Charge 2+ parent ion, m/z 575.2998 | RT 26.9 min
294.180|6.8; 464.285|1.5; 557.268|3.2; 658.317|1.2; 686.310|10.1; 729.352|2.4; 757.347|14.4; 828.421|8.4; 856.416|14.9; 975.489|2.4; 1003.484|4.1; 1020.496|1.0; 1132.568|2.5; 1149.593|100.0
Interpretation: RDEGVEAVFK, probability 99%
Mods: none
Elemental formula: C50H80N14O17
Monoisotopic mass: 1148.5826 Da
Error: +2.1 ppm
Cleavages seen: 5 of 9
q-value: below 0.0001
Source protein: DNA-directed RNA polymerase subunit beta (rpoB, B8GZW7)
Species: Caulobacter vibrioides
Neutral mass: 1148.585 Da
Peak annotations: 1149.593 -> parent; 856.416 -> b8; 757.347 -> b7; 686.310 -> b6; 828.421 -> a8; 294.180 -> y2; 1003.484 -> b9; 557.268 -> b5; 729.352 -> a7; 975.489 -> a9; 464.285 -> y4; 658.317 -> a6

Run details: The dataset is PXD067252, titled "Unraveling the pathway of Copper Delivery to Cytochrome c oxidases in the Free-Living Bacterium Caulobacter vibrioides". The sample is from Caulobacter vibrioides NA1000. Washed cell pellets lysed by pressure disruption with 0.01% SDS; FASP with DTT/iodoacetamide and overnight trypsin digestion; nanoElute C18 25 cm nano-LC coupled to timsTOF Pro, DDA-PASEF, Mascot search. Conditions of this sample: strain: NA1000; material: whole cells. The protease used was trypsin. The data come from timsTOF Pro.